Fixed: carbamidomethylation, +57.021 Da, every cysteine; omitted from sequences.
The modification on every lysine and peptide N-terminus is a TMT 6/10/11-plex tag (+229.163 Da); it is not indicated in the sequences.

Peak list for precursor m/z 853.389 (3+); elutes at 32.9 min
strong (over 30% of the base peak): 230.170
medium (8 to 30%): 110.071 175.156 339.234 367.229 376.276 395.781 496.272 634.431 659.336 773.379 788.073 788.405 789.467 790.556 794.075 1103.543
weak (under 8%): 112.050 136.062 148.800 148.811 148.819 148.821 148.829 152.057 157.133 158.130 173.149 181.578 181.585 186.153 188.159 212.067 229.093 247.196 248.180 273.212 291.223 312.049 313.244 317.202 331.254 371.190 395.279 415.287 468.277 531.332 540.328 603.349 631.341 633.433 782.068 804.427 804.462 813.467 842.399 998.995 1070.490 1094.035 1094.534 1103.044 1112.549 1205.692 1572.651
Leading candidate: HEYNS(ph)NNSGS(ph)SSDGKK - 50%; alternatively HEYNS(ph)NNSGSS(ph)SDGKK - 15%; alternatively HEYNSNNS(ph)GS(ph)SSDGKK - 15%; alternatively HEYNS(ph)NNSGSSS(ph)DGKK - 10%
The site of the modification is ambiguous.
Taxon: Plasmodium falciparum
Assignments for the first candidate:
ion	m/z
H immonium	110.071
intact tag	230.170
a1	339.234
b1	367.229
y1	376.276
y3(2+)	395.781
a2	468.277
b2	496.272
y6(2+)	540.328
y8-98(2+)	603.349
a3	631.341
b3	659.336
b4	773.379
y3	790.556
b5-98	842.399
b7-98	1070.490
y8-98	1205.692

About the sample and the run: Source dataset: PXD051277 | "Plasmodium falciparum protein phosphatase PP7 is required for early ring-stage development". Sample: Plasmodium falciparum 3D7. Experimental condition: strain: 3D7 DiCre PP7-HA:loxP; material: schizonts (saponin-lysed parasite pellet); medium: RPMI 1640 with Albumax II in human erythrocytes; extract: SMOAC phosphopeptide enrichment, basic reversed-phase fractionation; tmt channels: vehicle (DMSO) vs rapamycin-induced PP7 disruption, 5 each; fraction: fraction 4. Enzymatic digestion was performed using trypsin. Peptides were fragmented with HCD and the spectra were recorded on Orbitrap Eclipse.